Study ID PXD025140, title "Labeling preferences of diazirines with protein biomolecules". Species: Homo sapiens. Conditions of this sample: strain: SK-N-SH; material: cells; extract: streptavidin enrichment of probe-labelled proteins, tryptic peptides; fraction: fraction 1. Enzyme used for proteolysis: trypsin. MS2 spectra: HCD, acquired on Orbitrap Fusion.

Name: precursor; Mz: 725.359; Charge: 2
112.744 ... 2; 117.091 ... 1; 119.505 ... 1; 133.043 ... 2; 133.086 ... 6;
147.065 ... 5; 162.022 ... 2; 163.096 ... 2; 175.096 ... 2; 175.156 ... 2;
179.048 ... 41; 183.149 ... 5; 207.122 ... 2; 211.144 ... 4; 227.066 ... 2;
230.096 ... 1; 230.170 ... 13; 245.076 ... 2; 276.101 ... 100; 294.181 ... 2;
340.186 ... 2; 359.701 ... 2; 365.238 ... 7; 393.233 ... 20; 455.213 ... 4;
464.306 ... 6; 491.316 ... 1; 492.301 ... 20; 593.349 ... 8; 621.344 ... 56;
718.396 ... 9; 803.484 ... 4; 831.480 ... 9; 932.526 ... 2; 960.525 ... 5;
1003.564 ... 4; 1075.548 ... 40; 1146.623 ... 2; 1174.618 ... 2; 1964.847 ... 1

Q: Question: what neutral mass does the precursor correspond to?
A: The neutral mass is 1448.703 Da, from (m/z − 1.00728) × 2.

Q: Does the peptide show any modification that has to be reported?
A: Yes, the peptide bears a TMT 6/10/11-plex tag on the N-terminus and carbamidomethylation on C10.

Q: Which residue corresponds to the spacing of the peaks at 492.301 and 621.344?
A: Observed difference: 129.043. Matching residue: glutamate (E). Residue mass: 129.043.

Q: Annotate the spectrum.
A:
276.10 y2
621.34 b3
179.05 y1
1075.55 b7
393.23 b1
492.30 b2
230.17 cleaved tag
831.48 b5
718.40 b4
593.35 a3
365.24 a1
464.31 a2
960.53 b6
183.15 internal PI-CO
455.21 internal PIED
803.48 a5
211.14 internal PI
133.04 immonium C(cam)
932.53 a6
227.07 internal ED-H2O
1174.62 b8
340.19 internal EPI
1146.62 a8
245.08 internal ED

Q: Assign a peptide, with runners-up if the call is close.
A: [TMT6plex]-YVEPIEDVPC[Carbamidomethyl]
Confidence: almost certain, 99%

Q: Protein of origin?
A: Elongation factor 2 (EEF2, P13639), residues 457 to 466.

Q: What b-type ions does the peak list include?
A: b1, b2, b3, b4, b5, b6, b7 and b8.